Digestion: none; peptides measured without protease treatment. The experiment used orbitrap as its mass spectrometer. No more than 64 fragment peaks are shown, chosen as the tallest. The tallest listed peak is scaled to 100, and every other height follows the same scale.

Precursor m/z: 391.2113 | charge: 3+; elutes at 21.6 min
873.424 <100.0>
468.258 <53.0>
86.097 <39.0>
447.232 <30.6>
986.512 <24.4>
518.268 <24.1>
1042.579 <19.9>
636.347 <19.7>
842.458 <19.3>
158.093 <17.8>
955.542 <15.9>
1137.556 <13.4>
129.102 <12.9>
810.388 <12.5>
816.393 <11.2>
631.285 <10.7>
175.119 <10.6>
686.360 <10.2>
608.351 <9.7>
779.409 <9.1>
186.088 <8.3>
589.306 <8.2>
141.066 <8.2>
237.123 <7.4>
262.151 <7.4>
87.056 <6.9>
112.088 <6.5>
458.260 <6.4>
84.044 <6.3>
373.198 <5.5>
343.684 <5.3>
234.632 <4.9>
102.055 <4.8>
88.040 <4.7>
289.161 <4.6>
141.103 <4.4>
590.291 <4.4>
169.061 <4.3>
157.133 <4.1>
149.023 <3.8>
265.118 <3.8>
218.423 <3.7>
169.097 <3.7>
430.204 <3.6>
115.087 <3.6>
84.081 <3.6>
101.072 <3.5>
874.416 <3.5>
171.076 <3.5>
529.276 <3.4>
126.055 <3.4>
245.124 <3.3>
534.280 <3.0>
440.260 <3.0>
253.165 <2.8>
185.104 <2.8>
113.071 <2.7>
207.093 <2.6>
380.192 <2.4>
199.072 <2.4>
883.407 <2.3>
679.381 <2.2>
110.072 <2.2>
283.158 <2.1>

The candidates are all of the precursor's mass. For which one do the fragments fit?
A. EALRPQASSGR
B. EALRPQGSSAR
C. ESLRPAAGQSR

Selected: C, ESLRPAAGQSR. Matching the b and y ions to the spectrum gives 2 for A, 2 for B and 10 for C.

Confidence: 0.99
Annotated peaks: 175.119 (y1); 262.151 (y2); 447.232 (y4); 518.268 (y5); 589.306 (y6); 686.360 (y7); 343.684 (y7^2); 842.458 (y8); 955.542 (y9); 1042.579 (y10); 158.093 (y1-NH3); 245.124 (y2-NH3); 430.204 (y4-NH3); 199.072 (b2-H2O); 468.258 (b4-H2O); 234.632 (b4-H2O^2); 283.158 (b5-H2O^2); 636.347 (b6-H2O); 102.055 (a1); 141.103 (PA-CO internal); 169.097 (PA internal); 186.088 (GQ internal); 84.044 (immonium E-H2O); 86.097 (immonium L/I); 101.072 (immonium Q); 112.088 (immonium R-NH3)